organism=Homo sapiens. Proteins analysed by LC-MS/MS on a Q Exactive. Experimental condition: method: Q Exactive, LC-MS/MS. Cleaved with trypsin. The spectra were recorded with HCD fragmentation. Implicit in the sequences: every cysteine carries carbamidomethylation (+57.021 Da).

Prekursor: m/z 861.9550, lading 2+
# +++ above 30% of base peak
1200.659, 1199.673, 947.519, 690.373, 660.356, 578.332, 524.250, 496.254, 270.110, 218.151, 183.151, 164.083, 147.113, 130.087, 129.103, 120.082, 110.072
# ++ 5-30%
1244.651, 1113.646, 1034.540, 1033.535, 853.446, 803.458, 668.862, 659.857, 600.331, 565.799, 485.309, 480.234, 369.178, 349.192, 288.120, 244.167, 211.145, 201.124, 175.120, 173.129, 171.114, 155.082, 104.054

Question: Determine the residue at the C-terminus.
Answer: Lysine (K)

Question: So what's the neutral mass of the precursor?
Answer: By the relation M = (m/z − 1.00728) × 2, M is 1721.895 Da.

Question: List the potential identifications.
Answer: N(+0.98)ATVHPGLELPLMMAK, probability 99%

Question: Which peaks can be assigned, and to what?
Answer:
b5: 524.250
y11: 1199.673
imm(H): 110.072
y1: 147.113
y2: 218.151
y1-H2O: 129.103
y6: 690.373
a5: 496.254
b3-H2O: 270.110
y1-NH3: 130.087
y12-NH3²⁺: 660.356
internal LP-CO: 183.151
internal GL: 171.114
imm(M): 104.054
b11²⁺: 565.799
internal LP: 211.145
y12-H2O²⁺: 659.857
b4-H2O: 369.178
y12²⁺: 668.862
b3: 288.120
p-NH3²⁺: 853.446
internal PG: 155.082
y3: 349.192
y11²⁺: 600.331
b10: 1033.535
y2-NH3: 201.124
y7: 803.458
y4: 480.234

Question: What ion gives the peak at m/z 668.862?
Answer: The annotation at m/z 668.862 is y12²⁺, which stands for the last 12 residues (HPGLELPLMMAK), charge 2+.